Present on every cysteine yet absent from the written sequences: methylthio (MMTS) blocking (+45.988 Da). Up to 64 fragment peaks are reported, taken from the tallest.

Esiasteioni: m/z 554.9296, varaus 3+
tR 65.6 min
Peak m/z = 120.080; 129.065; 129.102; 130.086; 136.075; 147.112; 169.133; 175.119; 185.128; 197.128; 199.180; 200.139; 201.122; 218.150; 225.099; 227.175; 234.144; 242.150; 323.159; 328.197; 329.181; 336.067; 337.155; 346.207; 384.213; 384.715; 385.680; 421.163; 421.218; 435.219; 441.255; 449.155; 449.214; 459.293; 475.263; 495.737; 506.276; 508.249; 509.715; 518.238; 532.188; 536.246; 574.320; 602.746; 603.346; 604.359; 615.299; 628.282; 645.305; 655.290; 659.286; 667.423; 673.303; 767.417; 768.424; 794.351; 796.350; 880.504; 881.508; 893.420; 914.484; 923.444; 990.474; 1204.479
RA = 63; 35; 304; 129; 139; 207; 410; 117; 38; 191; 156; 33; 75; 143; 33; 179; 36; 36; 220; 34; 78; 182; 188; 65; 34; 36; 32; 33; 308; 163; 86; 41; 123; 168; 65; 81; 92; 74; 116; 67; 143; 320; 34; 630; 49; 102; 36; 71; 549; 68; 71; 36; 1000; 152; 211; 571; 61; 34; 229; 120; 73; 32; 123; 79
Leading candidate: RYESHPVCADLQAK
Conf.: firm
Alternative assignments: none
Modifications: only the fixed ones; Elemental formula: C70H111N21O22S2; Theoretical neutral mass: 1661.7654 Da; Error: +0.9 ppm; Explained intensity: 76%; Cleavages seen: 11 of 13; Protein match: MICOS complex subunit MIC19 (CHCHD3, Q9NX63); Species: Homo sapiens; Precursor neutral mass: 1661.767 Da; Residues whose order the peaks leave open: R1-E3
Matched peaks: 129.102 y1-H2O, 130.086 y1-NH3, 136.075 imm. Y, 147.112 y1, 169.133 int PV-CO, 197.128 int PV, 200.139 y2-H2O, 201.122 y2-NH3, 218.150 y2, 225.099 int SH, 242.150 int LQ, 328.197 y3-H2O, 329.181 y3-NH3, 336.067 int CAD, 337.155 b5^2, 346.207 y3, 385.680 b6^2, 421.218 a3, 435.219 b7^2, 449.155 int CADL, 449.214 b3, 459.293 y4, 495.737 y9^2, 508.249 a4, 509.715 b8^2, 518.238 b4-H2O, 532.188 int PVCAD, 536.246 b4, 574.320 y5, 602.746 b10^2, 645.305 a5, 655.290 b5-H2O, 659.286 b11^2, 673.303 b5, 794.351 y7, 893.420 y8, 990.474 y9, 1204.479 b10

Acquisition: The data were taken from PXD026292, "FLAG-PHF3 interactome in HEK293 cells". Biological source: Homo sapiens. The study identifies PHF3 as a reader of the phosphorylated RNA polymerase II C-terminal domain and a regulator of transcription and mRNA stability. This dataset maps the PHF3 interactome: FLAG-tagged PHF3 was transiently expressed in HEK293T cells and immunoprecipitated with anti-FLAG beads, with empty-vector immunoprecipitations as controls, across several independent experiments. Sample details: strain: HEK293T; material: cells (anti-FLAG immunoprecipitate); treatment: empty vector control; time: 48 h after transfection; extract: glycine eluate, trypsin digest. Proteolytic enzyme: trypsin. Mass spectrometer: Q Exactive. Fragmentation method: HCD.